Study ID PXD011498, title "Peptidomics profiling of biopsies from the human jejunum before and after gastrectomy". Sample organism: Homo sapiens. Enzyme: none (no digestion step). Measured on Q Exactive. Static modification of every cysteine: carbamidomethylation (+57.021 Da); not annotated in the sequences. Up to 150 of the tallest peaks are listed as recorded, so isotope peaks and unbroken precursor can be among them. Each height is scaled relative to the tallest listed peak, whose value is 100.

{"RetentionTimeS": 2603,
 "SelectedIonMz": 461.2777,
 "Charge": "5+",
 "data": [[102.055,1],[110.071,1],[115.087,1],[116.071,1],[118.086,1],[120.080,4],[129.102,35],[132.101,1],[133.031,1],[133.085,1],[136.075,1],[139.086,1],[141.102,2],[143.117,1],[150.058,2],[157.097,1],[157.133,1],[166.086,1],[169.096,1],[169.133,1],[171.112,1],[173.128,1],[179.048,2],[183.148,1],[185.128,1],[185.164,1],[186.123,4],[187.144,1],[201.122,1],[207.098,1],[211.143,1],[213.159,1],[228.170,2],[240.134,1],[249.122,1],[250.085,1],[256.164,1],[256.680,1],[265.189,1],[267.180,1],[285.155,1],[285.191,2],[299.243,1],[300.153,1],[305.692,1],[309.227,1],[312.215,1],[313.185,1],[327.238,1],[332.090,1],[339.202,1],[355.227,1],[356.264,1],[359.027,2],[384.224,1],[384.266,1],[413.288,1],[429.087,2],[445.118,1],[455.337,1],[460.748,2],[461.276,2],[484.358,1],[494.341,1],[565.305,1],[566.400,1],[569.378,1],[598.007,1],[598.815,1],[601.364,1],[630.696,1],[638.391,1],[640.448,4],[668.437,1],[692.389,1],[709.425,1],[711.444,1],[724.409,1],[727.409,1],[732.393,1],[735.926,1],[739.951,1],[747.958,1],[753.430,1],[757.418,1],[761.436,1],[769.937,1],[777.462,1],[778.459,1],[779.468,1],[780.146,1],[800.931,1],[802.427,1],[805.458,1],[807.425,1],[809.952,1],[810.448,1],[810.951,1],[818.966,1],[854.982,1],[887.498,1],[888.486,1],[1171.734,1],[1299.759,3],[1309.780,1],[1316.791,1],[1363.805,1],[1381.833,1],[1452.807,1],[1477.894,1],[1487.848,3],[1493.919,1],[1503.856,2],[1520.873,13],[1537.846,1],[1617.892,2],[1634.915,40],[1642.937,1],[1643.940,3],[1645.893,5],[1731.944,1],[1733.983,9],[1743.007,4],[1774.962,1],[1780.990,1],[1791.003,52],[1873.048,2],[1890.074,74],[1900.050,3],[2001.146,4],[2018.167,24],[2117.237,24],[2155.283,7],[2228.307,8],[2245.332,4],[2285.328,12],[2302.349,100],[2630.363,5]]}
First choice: GKVKVGVNGFGRIGRLVTRAAF
Reliability: 90%
Could also be: none in contention
Theoretical neutral mass: 2301.3546 Da | Share of listed intensity explained: 83% | Backbone bonds with an ion: 12 of 21 | From protein: Glyceraldehyde-3-phosphate dehydrogenase (GAPDH, P04406) | Protein positions: 2-23 | Observed mass: 2301.352 Da
Fragment annotation:
120.08  Imm-F
129.10  internal VG-CO
143.12  internal IG-CO
157.10  internal VG
166.09  y1
169.10  b2-NH3
171.11  internal IG
173.13  internal VT-CO
185.16  internal LV-CO
186.12  b2
201.12  internal VT
213.16  internal LV
228.17  internal KV
256.16  internal VGV
256.68  b5²⁺
267.18  b3-H2O
285.19  b3
327.24  internal VKV
356.26  internal KVK
413.29  b4
461.28  prec⁵⁺
494.34  b5-H2O
565.31  y5
569.38  b6
630.70  y18³⁺
640.45  a7
668.44  b7
777.46  y7
778.46  y7 M+1
887.50  y17-NH3²⁺
1299.76  y12-NH3
1316.79  y12
1503.86  y14-NH3
1520.87  y14
1617.89  y15-NH3
1634.92  y15
1733.98  y16
1791.00  y17
1873.05  y18-NH3
1890.07  y18
2001.15  y19-NH3
2018.17  y19
2117.24  y20
2228.31  y21-NH3
2245.33  y21
2302.35  prec